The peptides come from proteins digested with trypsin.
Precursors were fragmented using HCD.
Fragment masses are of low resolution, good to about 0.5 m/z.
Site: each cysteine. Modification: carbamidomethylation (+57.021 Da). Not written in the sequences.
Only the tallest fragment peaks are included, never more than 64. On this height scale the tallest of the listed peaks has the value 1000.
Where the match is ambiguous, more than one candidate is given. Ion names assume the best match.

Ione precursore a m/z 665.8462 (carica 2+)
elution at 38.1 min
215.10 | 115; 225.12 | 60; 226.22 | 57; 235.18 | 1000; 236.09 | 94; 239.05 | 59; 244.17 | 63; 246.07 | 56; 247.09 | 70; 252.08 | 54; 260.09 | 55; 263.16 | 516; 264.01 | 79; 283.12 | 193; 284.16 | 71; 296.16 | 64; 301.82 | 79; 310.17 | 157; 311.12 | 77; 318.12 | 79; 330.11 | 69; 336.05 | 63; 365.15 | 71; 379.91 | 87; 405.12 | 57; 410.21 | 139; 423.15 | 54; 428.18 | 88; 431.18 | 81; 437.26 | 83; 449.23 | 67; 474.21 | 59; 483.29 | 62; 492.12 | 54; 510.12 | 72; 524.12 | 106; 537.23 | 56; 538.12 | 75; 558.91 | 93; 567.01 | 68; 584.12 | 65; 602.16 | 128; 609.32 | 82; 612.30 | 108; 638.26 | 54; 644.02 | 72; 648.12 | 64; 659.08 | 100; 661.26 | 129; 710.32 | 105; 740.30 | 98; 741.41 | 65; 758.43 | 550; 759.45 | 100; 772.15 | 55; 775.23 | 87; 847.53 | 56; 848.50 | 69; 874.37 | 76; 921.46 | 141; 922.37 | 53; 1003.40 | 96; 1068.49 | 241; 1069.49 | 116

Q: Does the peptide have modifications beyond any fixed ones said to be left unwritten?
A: The answer is no.

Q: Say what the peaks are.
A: 310.17 = y(2) +YK; 423.15 = y(3) +I; 661.26 = y(5) +HT; 758.43 = y(6) +P; 379.91 = y(6)++; 921.46 = y(7) +Y; 1068.49 = y(8) +F; 263.16 = b(2) +YV; 410.21 = b(3) +F; 1003.40 = b(8)-H2O; 235.18 = a(2); 759.45 = y(6) iso1; 922.37 = y(7) iso1; 1069.49 = y(8) iso1

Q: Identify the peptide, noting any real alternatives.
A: YVFYPHTIYK
Match probability: 99%
Runners-up: -

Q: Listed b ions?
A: b2 and b3.

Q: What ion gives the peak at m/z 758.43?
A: For m/z 758.43, the assignment is y(6): the last 6 residues (PHTIYK), charge 1+.

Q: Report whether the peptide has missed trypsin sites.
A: Missed sites: 0.

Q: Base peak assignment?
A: The ion observed at m/z 235.18 is a(2). It represents the first 2 residues (YV), charge 1+, minus CO.